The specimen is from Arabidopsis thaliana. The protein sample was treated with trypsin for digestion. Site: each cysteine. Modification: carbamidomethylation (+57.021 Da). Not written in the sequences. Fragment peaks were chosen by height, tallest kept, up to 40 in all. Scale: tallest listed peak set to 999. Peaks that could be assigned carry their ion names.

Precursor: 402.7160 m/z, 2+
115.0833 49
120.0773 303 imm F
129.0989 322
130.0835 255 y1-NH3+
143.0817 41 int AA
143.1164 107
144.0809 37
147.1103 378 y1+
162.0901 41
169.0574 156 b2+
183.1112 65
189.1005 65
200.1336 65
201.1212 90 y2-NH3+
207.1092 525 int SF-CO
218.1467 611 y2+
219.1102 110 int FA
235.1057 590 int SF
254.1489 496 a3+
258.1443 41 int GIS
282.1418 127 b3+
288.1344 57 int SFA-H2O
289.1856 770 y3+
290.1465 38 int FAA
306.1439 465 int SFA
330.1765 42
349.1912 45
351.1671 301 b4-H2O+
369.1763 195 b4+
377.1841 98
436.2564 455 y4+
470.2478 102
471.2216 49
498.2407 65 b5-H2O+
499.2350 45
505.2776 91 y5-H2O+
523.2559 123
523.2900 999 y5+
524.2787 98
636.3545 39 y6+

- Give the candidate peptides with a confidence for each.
  (-17.03)-QGISFAAK (0.99)

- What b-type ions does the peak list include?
  b2, b3 and b4.